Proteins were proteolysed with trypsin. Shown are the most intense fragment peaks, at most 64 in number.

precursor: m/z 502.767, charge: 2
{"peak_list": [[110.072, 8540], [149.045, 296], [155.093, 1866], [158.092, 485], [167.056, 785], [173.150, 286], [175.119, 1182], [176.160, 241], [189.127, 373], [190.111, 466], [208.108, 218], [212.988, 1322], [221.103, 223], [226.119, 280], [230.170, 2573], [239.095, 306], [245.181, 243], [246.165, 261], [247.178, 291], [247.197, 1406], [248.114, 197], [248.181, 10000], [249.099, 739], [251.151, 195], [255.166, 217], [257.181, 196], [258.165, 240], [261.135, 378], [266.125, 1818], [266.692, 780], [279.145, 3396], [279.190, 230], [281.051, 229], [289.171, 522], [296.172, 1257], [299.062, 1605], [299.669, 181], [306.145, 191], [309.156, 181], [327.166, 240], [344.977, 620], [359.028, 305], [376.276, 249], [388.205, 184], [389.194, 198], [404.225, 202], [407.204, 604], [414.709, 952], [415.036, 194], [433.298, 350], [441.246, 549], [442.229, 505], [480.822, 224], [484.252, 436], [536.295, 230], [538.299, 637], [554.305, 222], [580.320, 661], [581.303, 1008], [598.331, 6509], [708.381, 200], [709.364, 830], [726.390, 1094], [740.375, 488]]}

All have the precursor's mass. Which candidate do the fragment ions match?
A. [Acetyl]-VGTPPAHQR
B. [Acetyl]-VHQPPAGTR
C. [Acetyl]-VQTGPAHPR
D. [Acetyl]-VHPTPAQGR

[Acetyl]-VHQPPAGTR, labeled B. The matched b and y ions number 1 for A, 7 for B, 1 for C and 3 for D.

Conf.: high, 99%
Peaks accounted for: 175.119 = y1, 404.225 = y4, 598.331 = y6, 299.669 = y6(2+), 726.390 = y7, 279.145 = b2, 407.204 = b3, 158.092 = y1-17, 484.252 = y5-17, 580.320 = y6-18, 581.303 = y6-17, 708.381 = y7-18, 709.364 = y7-17, 261.135 = b2-18, 389.194 = b3-18, 251.151 = a2, 226.119 = QP internal, 266.125 = HQ internal, 327.166 = PAGT internal, 110.072 = immonium H